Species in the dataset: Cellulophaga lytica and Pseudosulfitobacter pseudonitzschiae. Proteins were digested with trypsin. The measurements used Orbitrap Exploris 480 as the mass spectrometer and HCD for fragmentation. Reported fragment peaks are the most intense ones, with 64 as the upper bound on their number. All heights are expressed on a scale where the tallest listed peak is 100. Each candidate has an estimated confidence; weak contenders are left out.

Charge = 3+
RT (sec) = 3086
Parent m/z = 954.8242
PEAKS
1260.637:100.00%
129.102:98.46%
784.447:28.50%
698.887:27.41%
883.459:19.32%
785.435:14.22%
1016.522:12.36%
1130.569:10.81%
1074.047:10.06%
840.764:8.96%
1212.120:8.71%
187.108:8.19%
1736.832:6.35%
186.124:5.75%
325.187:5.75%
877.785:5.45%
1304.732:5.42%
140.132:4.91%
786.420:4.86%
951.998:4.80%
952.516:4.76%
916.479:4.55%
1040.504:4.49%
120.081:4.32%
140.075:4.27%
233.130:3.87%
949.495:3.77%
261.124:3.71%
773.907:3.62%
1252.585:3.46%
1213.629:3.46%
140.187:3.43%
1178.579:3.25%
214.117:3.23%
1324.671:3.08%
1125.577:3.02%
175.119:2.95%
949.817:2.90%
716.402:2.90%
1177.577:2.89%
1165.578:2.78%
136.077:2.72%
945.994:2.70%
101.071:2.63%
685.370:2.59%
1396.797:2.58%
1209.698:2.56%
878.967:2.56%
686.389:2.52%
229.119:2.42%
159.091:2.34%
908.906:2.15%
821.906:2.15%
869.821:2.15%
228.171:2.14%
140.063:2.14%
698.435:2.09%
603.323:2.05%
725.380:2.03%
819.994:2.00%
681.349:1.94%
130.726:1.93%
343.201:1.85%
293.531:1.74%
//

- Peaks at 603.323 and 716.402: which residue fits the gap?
  gap=113.079; residue=leucine or isoleucine (L/I); residue mass=113.084

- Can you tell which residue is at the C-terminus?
  R, arginine.

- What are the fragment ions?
  175.119 [y1]; 685.370 [y5]; 784.447 [y6]; 1396.797 [y11]; 698.887 [y11^2]; 821.906 [y13^2]; 951.998 [y15^2]; 1016.522 [y16^2]; 1074.047 [y17^2]; 1130.569 [y18^2]; 1212.120 [y19^2]; 1260.637 [y20^2]; 840.764 [y20^3]; 1324.671 [y21^2]; 883.459 [y21^3]; 916.479 [y22^3]; 343.201 [b3]; 603.323 [b5]; 716.402 [b6]; 325.187 [b3-H2O]; 187.108 [a2]; 228.171 [internal VK]; 229.119 [internal LD]; 233.130 [internal PY-CO]; 261.124 [internal PY]; 120.081 [imm(F)]; 136.077 [imm(Y)]; 159.091 [imm(W)]

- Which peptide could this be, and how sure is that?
  DVKPYLDEFLMDERVIDVPNWLR
Est. probability: 0.99